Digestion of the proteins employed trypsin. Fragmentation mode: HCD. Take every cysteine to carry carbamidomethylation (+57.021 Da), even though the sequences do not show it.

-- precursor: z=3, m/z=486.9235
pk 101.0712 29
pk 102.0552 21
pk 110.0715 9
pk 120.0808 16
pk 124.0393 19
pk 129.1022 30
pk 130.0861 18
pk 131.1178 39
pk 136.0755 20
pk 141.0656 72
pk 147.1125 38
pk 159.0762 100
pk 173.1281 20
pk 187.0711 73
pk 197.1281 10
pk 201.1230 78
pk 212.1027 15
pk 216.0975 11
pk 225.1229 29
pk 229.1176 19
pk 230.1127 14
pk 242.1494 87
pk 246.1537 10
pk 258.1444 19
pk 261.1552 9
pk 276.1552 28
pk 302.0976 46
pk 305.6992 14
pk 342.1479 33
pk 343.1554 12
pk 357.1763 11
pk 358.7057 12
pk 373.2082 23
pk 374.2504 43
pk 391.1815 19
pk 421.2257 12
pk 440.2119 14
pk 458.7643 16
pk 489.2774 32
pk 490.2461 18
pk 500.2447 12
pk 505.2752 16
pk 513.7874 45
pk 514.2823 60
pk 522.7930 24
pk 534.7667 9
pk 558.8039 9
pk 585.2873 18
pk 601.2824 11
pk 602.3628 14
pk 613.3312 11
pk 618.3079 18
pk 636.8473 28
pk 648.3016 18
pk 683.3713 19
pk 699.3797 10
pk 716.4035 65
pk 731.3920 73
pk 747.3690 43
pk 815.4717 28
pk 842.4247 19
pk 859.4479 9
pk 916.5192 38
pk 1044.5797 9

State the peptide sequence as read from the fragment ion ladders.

A precursor at m/z 486.9235 with charge 3+ means a neutral mass of 1457.749 Da.

y-ion ladder, read starting at the C-terminus, from H2O plus a proton (19.018):
y1 147.1125: +128.0947 = K
y3 374.2504: +227.1379 = a gap that could be A + R, or L/I + N, or Q + V
y4 489.2774: +115.0270 = D
y5 602.3628: +113.0854 = L/I
y6 716.4035: +114.0407 = N
y7 815.4717: +99.0682 = V
y8 916.5192: +101.0475 = T
y9 1044.5797: +128.0605 = Q
From the final y ion to the full peptide (MH+): 414.18 = a gap, not read here

Take a proton (1.007) as the start and read the b series from the N-terminus:
b ion 187.0711: +186.0638 = a gap that could be W, or A + D, or E + G
b ion 302.0976: +115.0265 = D

Between the cleavages of b 302.0976 and y 1044.5797, by the precursor mass: 113.09 = L/I

The steps fix (186.0638 Da)DLQTVNLD(227.1379 Da)K, where a mass stands for residues that they leave open. Leu and Ile weigh the same, so both are written L.

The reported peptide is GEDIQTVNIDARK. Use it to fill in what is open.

GE weighs 186.064, for the gap of 186.0638.
AR weighs 227.138, for the gap of 227.1379.
Its calculated mass is 1457.747 Da, and the precursor gives 1457.749.

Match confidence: secure, 99%
What each peak is: 159.0762 = a2, 242.1494 = int. IQ, 201.1230 = int. TV, 187.0711 = b2, 716.4035 = y6, 514.2823 = y9-NH3++, 302.0976 = b3, 513.7874 = y9-H2O++, 374.2504 = y3, 916.5192 = y8, 147.1125 = y1, 489.2774 = y4, 129.1022 = y1-H2O, 101.0712 = imm(Q), 636.8473 = y11++, 815.4717 = y7, 522.7930 = y9++, 102.0552 = imm(E), 173.1281 = int. TV-CO, 229.1176 = int. DI, 130.0861 = y1-NH3, 458.7643 = y8++, 212.1027 = int. QT-H2O, 230.1127 = int. QT, 602.3628 = y5, 358.7057 = y6++, 357.1763 = int. DIQ, 699.3797 = y6-NH3, 1044.5797 = y9